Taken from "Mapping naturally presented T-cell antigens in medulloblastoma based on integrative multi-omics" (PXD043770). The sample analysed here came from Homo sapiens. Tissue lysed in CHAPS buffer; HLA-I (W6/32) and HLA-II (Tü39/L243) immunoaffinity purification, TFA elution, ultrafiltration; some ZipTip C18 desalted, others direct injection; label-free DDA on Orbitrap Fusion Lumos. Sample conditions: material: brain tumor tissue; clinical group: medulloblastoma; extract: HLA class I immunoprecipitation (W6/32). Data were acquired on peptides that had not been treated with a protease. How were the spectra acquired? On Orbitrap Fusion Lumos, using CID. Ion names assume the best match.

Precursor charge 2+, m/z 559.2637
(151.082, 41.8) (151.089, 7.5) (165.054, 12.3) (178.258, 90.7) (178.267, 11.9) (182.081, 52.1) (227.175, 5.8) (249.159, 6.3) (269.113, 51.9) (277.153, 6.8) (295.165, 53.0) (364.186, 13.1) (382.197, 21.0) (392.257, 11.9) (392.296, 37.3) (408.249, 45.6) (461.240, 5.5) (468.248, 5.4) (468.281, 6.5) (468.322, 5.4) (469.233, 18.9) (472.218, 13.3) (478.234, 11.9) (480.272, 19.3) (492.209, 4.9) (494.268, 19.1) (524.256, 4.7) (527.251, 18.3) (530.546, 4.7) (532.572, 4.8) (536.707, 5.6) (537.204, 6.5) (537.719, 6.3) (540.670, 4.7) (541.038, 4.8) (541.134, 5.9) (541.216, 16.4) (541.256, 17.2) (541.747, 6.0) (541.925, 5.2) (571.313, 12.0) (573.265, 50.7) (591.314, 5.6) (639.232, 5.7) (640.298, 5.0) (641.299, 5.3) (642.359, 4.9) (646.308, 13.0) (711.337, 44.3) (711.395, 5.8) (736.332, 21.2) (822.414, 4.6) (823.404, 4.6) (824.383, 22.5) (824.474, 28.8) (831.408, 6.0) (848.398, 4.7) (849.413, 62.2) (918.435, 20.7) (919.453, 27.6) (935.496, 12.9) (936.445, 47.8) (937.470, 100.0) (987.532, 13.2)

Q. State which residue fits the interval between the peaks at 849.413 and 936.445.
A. It works out to 87.032, which fits serine (S) (residue mass 87.032).

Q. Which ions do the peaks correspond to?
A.
  182.081 y1
  269.113 y2
  382.197 y3
  646.308 y5
  472.218 b4
  573.265 b5
  736.332 b6
  849.413 b7
  936.445 b8
  364.186 y3-H2O
  527.251 y4-H2O
  831.408 b7-H2O
  918.435 b8-H2O

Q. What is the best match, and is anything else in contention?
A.
#1 LGWDTYLSY | confident, 99%

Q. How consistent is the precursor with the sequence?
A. The theoretical m/z is 559.2637, which gives an error of +0.1 ppm.

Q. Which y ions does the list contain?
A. y1, y2, y3 and y5.

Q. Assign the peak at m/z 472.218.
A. m/z 472.218 = b4; the first 4 residues (LGWD), charge 1+.